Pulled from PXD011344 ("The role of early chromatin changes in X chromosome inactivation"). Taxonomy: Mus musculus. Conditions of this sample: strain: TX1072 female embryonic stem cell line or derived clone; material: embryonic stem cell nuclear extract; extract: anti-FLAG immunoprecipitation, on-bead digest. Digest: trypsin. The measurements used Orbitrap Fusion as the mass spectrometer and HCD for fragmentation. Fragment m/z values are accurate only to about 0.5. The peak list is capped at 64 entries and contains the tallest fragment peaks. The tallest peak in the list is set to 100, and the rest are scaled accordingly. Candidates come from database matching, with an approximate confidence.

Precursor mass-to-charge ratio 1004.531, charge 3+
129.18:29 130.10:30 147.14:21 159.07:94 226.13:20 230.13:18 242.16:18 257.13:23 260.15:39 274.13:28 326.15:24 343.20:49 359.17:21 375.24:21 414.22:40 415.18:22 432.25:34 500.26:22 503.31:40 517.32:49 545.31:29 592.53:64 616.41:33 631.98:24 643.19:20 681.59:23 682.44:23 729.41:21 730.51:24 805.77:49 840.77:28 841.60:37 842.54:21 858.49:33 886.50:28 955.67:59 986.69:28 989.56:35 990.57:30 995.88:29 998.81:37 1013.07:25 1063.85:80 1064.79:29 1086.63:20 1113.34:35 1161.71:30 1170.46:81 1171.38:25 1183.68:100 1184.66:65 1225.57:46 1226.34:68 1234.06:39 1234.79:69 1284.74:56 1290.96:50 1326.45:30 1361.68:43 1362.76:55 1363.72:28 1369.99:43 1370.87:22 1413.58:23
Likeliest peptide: WSSAIQNVTDTKAPIDTPTQQLIQDIK [99%]
Elemental formula: C132H215N35O45
Share of listed intensity explained: 60%
Cleavages seen: 20 of 26
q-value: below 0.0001
Protein: Unconventional myosin-X (Myo10, F8VQB6)
Location: 1492-1518
Stretches of unproven order: T11-A13, P14-D16, T19-Q21
Marked peaks: 129.18 [y1-H2O+], 130.10 [y1-NH3+], 147.14 [y1+], 159.07 [imm. W], 242.16 [y2-H2O+], 260.15 [y2+], 274.13 [b2+], 343.20 [b3-H2O+], 375.24 [y3+], 414.22 [b4-H2O+], 432.25 [b4+], 503.31 [y4+], 545.31 [b5+], 592.53 [y10++], 616.41 [y5+], 643.19 [y11++], 729.41 [y6+], 805.77 [y14++], 886.50 [b8+], 955.67 [y17++], 998.81 [parent-H2O+++], 1013.07 [y18++], 1063.85 [y19++], 1086.63 [y9+], 1113.34 [y20++], 1170.46 [y21++], 1183.68 [y10+], 1184.66 [y10+ isotope], 1234.06 [y22++], 1284.74 [y11+], 1290.96 [y23++], 1326.45 [y24++], 1369.99 [y25++], 1413.58 [y26++]